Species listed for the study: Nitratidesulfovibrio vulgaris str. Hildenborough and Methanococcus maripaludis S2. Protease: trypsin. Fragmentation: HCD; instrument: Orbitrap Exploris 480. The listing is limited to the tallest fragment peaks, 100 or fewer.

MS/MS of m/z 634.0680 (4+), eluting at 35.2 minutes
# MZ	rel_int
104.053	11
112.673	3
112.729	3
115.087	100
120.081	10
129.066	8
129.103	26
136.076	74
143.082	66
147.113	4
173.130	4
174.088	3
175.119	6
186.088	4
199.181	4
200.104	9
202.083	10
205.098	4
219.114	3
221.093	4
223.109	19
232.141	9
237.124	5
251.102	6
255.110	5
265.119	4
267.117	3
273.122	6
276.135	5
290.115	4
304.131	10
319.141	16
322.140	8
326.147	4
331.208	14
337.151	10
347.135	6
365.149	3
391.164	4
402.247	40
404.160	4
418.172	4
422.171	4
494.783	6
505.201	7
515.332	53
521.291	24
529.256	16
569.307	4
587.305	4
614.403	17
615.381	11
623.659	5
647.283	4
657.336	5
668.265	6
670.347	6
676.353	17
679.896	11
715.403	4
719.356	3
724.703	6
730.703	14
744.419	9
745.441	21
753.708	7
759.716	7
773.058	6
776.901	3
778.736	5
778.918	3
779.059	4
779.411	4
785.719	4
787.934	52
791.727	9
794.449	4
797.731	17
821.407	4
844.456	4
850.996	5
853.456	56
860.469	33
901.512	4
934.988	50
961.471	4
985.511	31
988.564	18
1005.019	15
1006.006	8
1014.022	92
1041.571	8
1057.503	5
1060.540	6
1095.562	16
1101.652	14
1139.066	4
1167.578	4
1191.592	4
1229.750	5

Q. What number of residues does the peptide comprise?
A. It has 24 residues.

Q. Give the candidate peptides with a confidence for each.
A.
1) AAGGSYGTYMSEEKLKDMVLAVGR, probability 99%

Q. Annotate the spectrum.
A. 104.053 imm M | 115.087 a2 | 129.066 AG internal | 136.076 imm Y | 143.082 b2 | 175.119 y1 | 186.088 AGG internal | 200.104 b3 | 202.083 GGS internal | 221.093 YG internal | 223.109 SY-CO internal | 232.141 y2 | 237.124 TY-CO internal | 251.102 SY internal | 265.119 TY internal | 273.122 AGGS internal | 304.131 YGT-H2O internal | 322.140 YGT internal | 326.147 b5-H2O | 331.208 y3 | 365.149 GGSY internal | 402.247 y4 | 494.783 y9++ | 515.332 y5 | 569.307 y15+++ | 614.403 y6 | 615.381 y11++ | 623.659 y16+++ | 647.283 b8-H2O | 657.336 y17+++ | 676.353 y18+++ | 679.896 y12++ | 730.703 y19+++ | 744.419 y13++ | 745.441 y7 | 759.716 y20+++ | 787.934 y14++ | 797.731 y22+++ | 821.407 y23+++ | 844.456 y15-H2O++ | 853.456 y15++ | 860.469 y8 | 934.988 y16++ | 985.511 y17++ | 988.564 y9 | 1005.019 y18-H2O++ | 1014.022 y18++ | 1057.503 b20-H2O++ | 1095.562 y19++ | 1101.652 y10 | 1139.066 y20++ | 1167.578 y21++ | 1229.750 y11

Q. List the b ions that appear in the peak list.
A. b2 and b3.